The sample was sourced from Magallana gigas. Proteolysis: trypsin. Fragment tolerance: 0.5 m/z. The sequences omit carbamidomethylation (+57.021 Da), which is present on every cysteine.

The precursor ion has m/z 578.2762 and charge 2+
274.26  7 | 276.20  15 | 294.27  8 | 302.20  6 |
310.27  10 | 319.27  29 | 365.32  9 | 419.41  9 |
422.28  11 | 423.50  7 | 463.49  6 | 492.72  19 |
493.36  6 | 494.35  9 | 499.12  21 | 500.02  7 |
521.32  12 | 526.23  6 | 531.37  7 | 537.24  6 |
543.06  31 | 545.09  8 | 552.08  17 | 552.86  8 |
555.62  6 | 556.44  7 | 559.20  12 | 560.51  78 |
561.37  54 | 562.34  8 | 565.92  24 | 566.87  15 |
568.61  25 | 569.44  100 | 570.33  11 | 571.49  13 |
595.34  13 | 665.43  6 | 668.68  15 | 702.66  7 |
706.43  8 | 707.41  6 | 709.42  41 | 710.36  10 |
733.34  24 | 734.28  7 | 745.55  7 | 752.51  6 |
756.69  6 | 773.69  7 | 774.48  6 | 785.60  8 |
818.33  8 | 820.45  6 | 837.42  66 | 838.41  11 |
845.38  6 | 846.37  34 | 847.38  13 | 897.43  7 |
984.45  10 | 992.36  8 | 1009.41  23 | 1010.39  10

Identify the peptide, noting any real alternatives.
NGFQNTEAFK
Confidence: 99%

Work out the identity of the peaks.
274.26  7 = unassigned | 276.20  15 = y(2)-H2O | 294.27  8 = y(2) | 302.20  6 = b(3)-NH3 |
310.27  10 = unassigned | 319.27  29 = b(3) | 365.32  9 = y(3) | 419.41  9 = y(7)++ or a(4) |
422.28  11 = unassigned | 423.50  7 = unassigned | 463.49  6 = unassigned | 492.72  19 = y(8)++ |
493.36  6 = unassigned | 494.35  9 = y(4) | 499.12  21 = unassigned | 500.02  7 = unassigned |
521.32  12 = y(9)++ | 526.23  6 = unassigned | 531.37  7 = unassigned | 537.24  6 = unassigned |
543.06  31 = unassigned | 545.09  8 = unassigned | 552.08  17 = unassigned | 552.86  8 = unassigned |
555.62  6 = unassigned | 556.44  7 = unassigned | 559.20  12 = unassigned | 560.51  78 = unassigned |
561.37  54 = unassigned | 562.34  8 = unassigned | 565.92  24 = unassigned | 566.87  15 = unassigned |
568.61  25 = unassigned | 569.44  100 = precursor-H2O++ | 570.33  11 = unassigned | 571.49  13 = unassigned |
595.34  13 = y(5) | 665.43  6 = unassigned | 668.68  15 = unassigned | 702.66  7 = unassigned |
706.43  8 = unassigned | 707.41  6 = unassigned | 709.42  41 = y(6) | 710.36  10 = y(6) M+1 |
733.34  24 = unassigned | 734.28  7 = unassigned | 745.55  7 = unassigned | 752.51  6 = unassigned |
756.69  6 = unassigned | 773.69  7 = unassigned | 774.48  6 = unassigned | 785.60  8 = unassigned |
818.33  8 = unassigned | 820.45  6 = y(7)-NH3 | 837.42  66 = y(7) | 838.41  11 = y(7) M+1 |
845.38  6 = b(8)-NH3 | 846.37  34 = unassigned | 847.38  13 = unassigned | 897.43  7 = unassigned |
984.45  10 = y(8) | 992.36  8 = b(9)-NH3 | 1009.41  23 = b(9) | 1010.39  10 = b(9) M+1

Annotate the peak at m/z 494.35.
What appears at m/z 494.35 is y(4), namely the last 4 residues (EAFK), charge 1+.

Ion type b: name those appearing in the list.
b3 and b9.

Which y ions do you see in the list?
y2, y3, y4, y5, y6, y7, y8 and y9.